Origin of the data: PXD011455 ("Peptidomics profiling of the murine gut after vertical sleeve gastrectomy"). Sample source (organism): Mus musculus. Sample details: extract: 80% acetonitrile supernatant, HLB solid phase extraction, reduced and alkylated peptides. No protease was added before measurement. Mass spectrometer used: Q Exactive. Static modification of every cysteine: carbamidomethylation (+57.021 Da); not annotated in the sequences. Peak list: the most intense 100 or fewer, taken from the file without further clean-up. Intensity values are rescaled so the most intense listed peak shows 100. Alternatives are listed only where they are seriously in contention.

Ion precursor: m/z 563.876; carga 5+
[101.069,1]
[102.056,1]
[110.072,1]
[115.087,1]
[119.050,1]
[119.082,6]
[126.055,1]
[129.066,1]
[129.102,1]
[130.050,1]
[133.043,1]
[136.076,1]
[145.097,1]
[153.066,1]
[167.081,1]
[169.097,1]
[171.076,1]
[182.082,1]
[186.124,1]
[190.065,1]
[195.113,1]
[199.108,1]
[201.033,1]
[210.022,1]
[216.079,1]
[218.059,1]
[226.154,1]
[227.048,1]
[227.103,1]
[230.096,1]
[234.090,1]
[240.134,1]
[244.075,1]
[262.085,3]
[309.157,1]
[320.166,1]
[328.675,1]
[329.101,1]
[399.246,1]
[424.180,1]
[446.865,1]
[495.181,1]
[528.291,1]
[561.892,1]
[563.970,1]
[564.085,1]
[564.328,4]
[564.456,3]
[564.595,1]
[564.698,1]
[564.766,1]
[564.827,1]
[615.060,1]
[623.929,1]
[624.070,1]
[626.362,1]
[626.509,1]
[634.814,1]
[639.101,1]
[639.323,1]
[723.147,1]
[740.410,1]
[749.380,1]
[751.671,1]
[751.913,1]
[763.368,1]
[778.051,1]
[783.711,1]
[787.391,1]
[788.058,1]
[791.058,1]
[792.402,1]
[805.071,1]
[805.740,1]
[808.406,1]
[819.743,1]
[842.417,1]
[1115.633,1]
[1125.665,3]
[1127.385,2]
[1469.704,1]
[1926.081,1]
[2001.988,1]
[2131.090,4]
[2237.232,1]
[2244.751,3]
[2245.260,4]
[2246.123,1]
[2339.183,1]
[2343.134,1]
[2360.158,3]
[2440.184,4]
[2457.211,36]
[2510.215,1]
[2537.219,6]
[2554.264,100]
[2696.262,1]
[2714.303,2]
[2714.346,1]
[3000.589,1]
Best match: TCPPNDKYRTITGHCNNRRSPTLG (90%)
PTMs: only the fixed ones; Chemical formula: C115H187N41O38S2; Cleavages seen: 8 of 23; Taxon: Mus musculus; Measured neutral mass: 2814.344 Da
Marked peaks: 110.072 = immonium H, 133.043 = immonium C(cam), 136.076 = immonium Y, 195.113 = int(PP), 199.108 = int(PT), 234.090 = a2, 244.075 = b2-H2O, 262.085 = b2, 309.157 = int(PPN), 424.180 = int(PPND), 749.380 = y19^3, 787.391 = y20^3, 819.743 = y21^3, 842.417 = y15^2, 1469.704 = y13, 2131.090 = y18, 2246.123 = y19, 2343.134 = y20-NH3, 2360.158 = y20, 2440.184 = y21-NH3, 2457.211 = y21, 2537.219 = y22-NH3, 2554.264 = y22, 2696.262 = y23-H2O, 2714.303 = y23